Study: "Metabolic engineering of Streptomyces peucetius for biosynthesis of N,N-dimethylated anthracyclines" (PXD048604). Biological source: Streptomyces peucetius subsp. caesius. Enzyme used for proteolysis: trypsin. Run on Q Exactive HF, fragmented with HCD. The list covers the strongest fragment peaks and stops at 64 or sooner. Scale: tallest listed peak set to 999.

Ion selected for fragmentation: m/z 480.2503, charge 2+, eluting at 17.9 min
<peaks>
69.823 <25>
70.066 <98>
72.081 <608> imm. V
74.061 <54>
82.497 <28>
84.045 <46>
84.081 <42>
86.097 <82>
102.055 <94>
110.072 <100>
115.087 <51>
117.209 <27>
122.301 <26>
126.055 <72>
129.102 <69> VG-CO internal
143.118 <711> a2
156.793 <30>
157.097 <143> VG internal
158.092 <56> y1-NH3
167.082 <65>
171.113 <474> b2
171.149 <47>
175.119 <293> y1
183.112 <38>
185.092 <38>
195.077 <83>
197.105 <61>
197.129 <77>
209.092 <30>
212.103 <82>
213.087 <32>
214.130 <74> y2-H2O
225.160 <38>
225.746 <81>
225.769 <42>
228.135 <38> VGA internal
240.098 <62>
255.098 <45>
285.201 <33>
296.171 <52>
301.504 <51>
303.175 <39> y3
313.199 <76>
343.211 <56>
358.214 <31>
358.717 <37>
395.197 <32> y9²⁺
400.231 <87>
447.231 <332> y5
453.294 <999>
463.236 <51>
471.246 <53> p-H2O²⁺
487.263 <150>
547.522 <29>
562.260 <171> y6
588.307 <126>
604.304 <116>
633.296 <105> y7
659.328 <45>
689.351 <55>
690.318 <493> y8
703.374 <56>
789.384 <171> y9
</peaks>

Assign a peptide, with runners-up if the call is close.
AVVGADGSAGR
Match probability: 99%